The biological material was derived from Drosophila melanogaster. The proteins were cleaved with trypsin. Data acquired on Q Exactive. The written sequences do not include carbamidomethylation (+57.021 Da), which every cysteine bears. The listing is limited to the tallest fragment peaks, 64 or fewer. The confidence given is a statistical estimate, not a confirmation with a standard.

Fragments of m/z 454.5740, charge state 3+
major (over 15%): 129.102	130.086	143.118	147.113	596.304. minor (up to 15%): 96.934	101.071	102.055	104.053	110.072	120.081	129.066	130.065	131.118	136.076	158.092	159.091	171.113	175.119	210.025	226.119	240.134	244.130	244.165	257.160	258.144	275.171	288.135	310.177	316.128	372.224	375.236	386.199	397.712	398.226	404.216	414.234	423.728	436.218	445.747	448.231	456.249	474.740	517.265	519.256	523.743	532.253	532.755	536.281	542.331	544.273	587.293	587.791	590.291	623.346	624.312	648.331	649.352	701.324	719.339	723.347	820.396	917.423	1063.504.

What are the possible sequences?
GLKDKTEWEQK
How sure: 99%

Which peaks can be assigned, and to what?
Q immonium 101.071, E immonium 102.055, y1-H2O 129.102, y1-NH3 130.086, a2 143.118, y1 147.113, W immonium 159.091, b2 171.113, internal KD 244.130, y2-H2O 257.160, y2-NH3 258.144, y2 275.171, internal EW-CO 288.135, internal EW 316.128, internal KDK 372.224, y3-H2O 386.199, y3 404.216, b4 414.234, y7²⁺ 474.740, y8-NH3²⁺ 523.743, y8²⁺ 532.253, b5 542.331, b9²⁺ 544.273, y9-H2O²⁺ 587.293, y9-NH3²⁺ 587.791, y4 590.291, y9²⁺ 596.304, y5-H2O 701.324, y5 719.339, y8 1063.504